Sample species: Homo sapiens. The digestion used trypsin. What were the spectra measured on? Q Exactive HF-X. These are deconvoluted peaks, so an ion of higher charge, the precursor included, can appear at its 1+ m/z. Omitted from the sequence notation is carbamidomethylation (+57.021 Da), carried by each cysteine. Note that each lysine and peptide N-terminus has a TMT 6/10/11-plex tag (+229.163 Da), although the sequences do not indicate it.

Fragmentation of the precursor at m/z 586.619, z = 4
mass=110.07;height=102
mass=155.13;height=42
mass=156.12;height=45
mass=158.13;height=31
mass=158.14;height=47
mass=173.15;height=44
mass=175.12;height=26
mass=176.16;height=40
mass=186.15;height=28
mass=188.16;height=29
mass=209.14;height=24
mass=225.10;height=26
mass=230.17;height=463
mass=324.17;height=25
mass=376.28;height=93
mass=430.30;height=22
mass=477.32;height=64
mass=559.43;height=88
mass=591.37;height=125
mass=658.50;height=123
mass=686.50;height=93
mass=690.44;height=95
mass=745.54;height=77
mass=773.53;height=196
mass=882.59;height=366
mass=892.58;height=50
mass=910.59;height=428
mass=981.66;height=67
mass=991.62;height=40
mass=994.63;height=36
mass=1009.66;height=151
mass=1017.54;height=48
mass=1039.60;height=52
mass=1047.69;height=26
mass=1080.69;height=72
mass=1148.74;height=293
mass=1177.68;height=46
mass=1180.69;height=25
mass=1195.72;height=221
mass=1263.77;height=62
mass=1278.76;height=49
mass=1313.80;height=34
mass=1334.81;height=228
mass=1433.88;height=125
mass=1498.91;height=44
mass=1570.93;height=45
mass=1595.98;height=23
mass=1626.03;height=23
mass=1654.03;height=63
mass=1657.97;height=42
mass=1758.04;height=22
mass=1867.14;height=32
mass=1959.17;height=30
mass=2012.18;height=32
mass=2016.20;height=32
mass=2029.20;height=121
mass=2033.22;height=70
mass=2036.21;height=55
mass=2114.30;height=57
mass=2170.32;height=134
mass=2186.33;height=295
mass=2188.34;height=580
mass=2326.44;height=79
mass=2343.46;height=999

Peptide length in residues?
13 amino acid residues.

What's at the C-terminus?
Lysine, K.

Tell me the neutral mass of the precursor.
The neutral mass is 2342.447 Da, from (m/z − 1.00728) × 4.

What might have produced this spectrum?
KVSHVADTKVNTK
How sure: 0.99

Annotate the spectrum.
* 110.07 = immonium H
* 225.10 = internal-SH
* 230.17 = whole tag
* 324.17 = internal-VSH
* 376.28 = y1
* 477.32 = y2
* 559.43 = a1
* 591.37 = y3
* 658.50 = a2
* 686.50 = b2
* 690.44 = y4
* 745.54 = a3
* 773.53 = b3
* 882.59 = a4
* 892.58 = b4-18
* 910.59 = b4
* 981.66 = a5
* 1009.66 = b5
* 1047.69 = y5
* 1080.69 = b6
* 1148.74 = y6
* 1195.72 = b7
* 1263.77 = y7
* 1278.76 = b8-18
* 1334.81 = y8
* 1433.88 = y9
* 1570.93 = y10
* 1626.03 = a9
* 1654.03 = b9
* 1657.97 = y11
* 1867.14 = b11
* 2343.46 = precursor